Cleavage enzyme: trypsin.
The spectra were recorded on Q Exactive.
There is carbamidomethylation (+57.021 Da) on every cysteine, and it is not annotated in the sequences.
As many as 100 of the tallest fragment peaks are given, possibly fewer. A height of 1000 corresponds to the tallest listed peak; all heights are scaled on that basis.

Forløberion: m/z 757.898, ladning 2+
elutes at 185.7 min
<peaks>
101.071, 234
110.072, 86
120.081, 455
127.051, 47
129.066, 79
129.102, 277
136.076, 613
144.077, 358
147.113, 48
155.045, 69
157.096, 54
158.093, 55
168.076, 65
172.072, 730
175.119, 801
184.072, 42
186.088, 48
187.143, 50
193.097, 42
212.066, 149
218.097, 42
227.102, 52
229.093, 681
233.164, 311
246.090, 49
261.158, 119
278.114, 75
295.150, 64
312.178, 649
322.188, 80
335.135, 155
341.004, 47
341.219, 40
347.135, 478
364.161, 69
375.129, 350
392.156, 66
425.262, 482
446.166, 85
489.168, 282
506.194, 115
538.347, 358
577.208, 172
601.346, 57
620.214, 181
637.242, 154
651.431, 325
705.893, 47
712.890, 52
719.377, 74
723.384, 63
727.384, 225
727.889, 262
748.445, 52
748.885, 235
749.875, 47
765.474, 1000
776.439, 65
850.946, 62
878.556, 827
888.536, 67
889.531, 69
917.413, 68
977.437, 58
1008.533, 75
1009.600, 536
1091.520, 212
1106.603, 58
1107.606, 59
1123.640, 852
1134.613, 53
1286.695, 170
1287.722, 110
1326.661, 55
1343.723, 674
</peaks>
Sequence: [Carbamyl]-QGYNMLNLLIHR, 0.80
Measured neutral mass: 1513.781 Da
Peak assignments:
  175.119 y_1
  312.178 y_2
  425.262 y_3
  538.347 y_4
  651.431 y_5
  765.474 y_6
  878.556 y_7
  1009.600 y_8
  1123.640 y_9
  1286.695 y_10
  1343.723 y_11
  172.072 b_1
  229.093 b_2
  392.156 b_3
  506.194 b_4
  637.242 b_5
  158.093 y_1-NH3
  295.150 y_2-NH3
  748.445 y_6-NH3
  1106.603 y_9-NH3
  212.066 b_2-NH3
  375.129 b_3-NH3
  489.168 b_4-NH3
  620.214 b_5-NH3
  144.077 a_1
  364.161 a_3
  748.885 parent-H2O++
  218.097 internal NM-CO
  246.090 internal NM
  278.114 internal YN
  335.135 internal GYN
  341.219 internal LNL
  101.071 immonium Q
  110.072 immonium H
  136.076 immonium Y
  1107.606 y_9-NH3 iso1